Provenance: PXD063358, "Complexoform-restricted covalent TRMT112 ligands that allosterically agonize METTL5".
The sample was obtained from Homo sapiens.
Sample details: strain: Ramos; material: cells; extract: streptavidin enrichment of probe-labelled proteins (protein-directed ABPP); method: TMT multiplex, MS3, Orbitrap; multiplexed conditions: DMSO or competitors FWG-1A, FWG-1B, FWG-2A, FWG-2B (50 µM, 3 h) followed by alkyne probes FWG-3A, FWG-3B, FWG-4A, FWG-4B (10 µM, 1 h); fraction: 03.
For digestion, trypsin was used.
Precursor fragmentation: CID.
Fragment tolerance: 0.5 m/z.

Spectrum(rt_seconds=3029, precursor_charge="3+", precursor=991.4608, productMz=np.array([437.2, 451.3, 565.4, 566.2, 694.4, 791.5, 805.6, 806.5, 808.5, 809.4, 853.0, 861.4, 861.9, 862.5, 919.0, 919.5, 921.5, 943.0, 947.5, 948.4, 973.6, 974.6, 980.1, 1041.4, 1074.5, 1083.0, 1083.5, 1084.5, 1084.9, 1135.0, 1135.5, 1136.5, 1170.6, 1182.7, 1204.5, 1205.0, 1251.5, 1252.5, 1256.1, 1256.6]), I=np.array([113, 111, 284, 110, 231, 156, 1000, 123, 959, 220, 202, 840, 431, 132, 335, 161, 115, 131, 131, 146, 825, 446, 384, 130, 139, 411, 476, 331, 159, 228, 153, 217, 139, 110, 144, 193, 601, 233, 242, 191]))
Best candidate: SSSSLGNATSDEDPNTNIM(+15.99)NINENK(+304.21)
Certainty: 99%
Other candidates: none found
Modifications: oxidation on M19 and a TMTpro tag on K25
Precursor mass error: -1.1 ppm
Share of listed intensity explained: 51%
Bond coverage: 13 of 24
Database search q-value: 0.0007
Source protein: Cell division cycle-associated protein 2 (CDCA2, Q69YH5)
Peaks accounted for:
  451.3 y1
  565.4 y2
  566.2 y2 M+1
  694.4 y3
  791.5 y4-NH3
  808.5 y4
  809.4 y4 M+1
  861.4 y12++
  919.0 y13++
  921.5 y5
  1041.4 y15++
  1083.0 b21++
  1084.9 y16++
  1135.0 y17++
  1136.5 b12
  1170.6 y18++
  1182.7 y7
  1204.5 b23++
  1251.5 b13
  1252.5 b13 M+1
  1256.1 y20++